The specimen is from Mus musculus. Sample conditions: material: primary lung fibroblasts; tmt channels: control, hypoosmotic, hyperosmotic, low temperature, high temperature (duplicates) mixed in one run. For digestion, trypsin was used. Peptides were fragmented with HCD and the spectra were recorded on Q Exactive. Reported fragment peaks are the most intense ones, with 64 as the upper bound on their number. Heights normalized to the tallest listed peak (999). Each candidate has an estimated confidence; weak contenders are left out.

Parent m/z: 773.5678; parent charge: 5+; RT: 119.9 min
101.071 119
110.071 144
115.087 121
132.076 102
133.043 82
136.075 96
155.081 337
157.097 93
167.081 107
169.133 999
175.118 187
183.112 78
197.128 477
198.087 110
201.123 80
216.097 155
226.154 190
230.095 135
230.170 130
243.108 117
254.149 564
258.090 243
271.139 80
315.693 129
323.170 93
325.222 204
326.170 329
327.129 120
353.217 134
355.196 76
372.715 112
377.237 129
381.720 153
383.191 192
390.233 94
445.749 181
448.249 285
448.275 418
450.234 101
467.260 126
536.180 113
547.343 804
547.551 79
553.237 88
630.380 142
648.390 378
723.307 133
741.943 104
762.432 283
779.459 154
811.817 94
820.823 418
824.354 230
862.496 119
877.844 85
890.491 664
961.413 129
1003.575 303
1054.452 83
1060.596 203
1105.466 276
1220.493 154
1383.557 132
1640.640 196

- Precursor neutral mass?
  By the relation M = (m/z − 1.00728) × 5, M is 3862.803 Da.

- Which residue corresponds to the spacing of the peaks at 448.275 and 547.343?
  Observed 99.068, residue mass 99.068, matched to valine (V).

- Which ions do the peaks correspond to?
  169.133: internal PV-CO; 547.343: b3; 890.491: b6; 254.149: internal GPV; 197.128: internal PV; 820.823: y14++; 448.275: b2; 648.390: b4; 155.081: internal GP; 326.170: internal PVE; 1003.575: b7; 448.249: y4; 762.432: b5; 1105.466: y10; 258.090: internal PC[Carbamidomethyl]; 824.354: y7; 1060.596: b8; 1640.640: y14; 383.191: internal GPVE; 175.118: y1; 216.097: internal TN; 1220.493: y11; 110.071: imm H; 630.380: b4-H2O; 230.095: internal PC[Carbamidomethyl]-CO; 353.217: internal PVGV; 723.307: y6; 1383.557: y12; 230.170: intact tag; 377.237: b1; 961.413: y8; 467.260: internal PVGVN; 101.071: imm Q; 862.496: a6; 243.108: internal NQ; 536.180: internal PC[Carbamidomethyl]YD; 198.087: internal TN-H2O; 136.075: imm Y; 811.817: y14-H2O++; 157.097: internal VG; 553.237: y10++; 877.844: y15++; 133.043: imm C(cam); 201.123: internal VT; 271.139: internal GVN; 547.551: y14+++; 183.112: internal VT-H2O; 355.196: internal SAPV

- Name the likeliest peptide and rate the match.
  [TMT6plex]-FAVTNQIGPVEVDSAPVGVNPC[Carbamidomethyl]YDGSHTC[Carbamidomethyl]DTTAR
Probability: 0.99